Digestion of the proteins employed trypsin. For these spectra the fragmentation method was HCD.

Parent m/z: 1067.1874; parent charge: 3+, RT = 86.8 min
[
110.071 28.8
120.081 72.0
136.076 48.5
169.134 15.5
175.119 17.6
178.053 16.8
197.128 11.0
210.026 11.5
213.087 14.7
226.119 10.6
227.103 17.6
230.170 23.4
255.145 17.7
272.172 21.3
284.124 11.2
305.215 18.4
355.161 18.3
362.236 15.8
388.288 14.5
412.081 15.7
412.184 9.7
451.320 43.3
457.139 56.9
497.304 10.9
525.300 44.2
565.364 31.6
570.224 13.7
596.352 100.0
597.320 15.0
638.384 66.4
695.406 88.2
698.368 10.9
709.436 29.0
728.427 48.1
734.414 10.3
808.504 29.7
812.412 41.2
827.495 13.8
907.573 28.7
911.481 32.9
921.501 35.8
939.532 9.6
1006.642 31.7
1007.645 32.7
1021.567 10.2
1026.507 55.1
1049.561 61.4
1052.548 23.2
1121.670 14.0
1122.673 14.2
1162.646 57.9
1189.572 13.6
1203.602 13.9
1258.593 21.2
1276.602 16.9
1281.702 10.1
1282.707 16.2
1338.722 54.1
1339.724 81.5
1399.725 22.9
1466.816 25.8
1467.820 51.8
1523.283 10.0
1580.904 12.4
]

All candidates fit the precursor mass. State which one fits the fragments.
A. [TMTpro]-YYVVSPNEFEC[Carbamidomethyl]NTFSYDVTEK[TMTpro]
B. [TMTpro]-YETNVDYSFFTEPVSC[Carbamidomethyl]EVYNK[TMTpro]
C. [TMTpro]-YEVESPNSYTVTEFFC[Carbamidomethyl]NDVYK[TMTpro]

[TMTpro]-YETNVDYSFFTEPVSC[Carbamidomethyl]EVYNK[TMTpro], option B.

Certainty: 99%
Peak identities: 120.081 immonium F | 136.076 immonium Y | 305.215 intact tag | 451.320 y_1 | 565.364 y_2 | 597.320 b_2 | 698.368 b_3 | 728.427 y_3 | 812.412 b_4 | 827.495 y_4 | 911.481 b_5 | 1026.507 b_6 | 1189.572 b_7 | 1203.602 y_7 | 1258.593 b_8-H2O | 1276.602 b_8 | 1399.725 y_9